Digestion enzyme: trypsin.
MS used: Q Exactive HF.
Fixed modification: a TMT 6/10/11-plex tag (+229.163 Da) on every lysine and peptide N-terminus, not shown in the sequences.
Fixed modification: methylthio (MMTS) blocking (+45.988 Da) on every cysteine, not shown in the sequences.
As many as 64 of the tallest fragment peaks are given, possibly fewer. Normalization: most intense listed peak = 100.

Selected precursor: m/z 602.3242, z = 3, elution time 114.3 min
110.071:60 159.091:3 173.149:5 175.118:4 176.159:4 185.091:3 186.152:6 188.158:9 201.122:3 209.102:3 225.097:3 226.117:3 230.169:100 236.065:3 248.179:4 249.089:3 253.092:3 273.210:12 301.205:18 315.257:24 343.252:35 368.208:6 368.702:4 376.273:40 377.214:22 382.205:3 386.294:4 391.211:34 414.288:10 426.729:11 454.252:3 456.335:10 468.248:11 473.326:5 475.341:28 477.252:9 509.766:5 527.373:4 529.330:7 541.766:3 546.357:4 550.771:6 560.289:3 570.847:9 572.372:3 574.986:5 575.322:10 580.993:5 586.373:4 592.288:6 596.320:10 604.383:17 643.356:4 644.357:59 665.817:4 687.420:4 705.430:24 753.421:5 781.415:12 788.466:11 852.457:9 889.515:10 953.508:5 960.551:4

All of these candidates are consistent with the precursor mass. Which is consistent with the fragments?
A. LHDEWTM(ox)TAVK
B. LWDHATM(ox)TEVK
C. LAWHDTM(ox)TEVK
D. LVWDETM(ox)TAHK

B
Matched b and y ions per candidate: 4 for A, 15 for B, 12 for C and 2 for D.

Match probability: 0.99
Ion assignments: 230.169 whole tag; 110.071 Imm-H; 644.357 b3; 376.273 y1; 343.252 b1; 391.211 b4(2+); 475.341 y2; 705.430 y4; 315.257 a1; 604.383 y3; 781.415 b4; 426.729 b5(2+); 788.466 y5-64; 468.248 b6-18(2+); 889.515 y6-64; 596.320 precursor-18(3+); 852.457 b5; 477.252 b6(2+); 529.330 b2; 550.771 b7(2+); 592.288 b8-18(2+); 580.993 precursor-64(3+); 953.508 b6; 753.421 a4; 687.420 y4-18; 960.551 y7-64; 665.817 b9(2+); 586.373 y3-18; 541.766 b7-18(2+); 159.091 Imm-W; 249.089 int(TM(ox)); 209.102 int(HA); 253.092 int(DH); 382.205 b4-18(2+); 225.097 int(DH-28)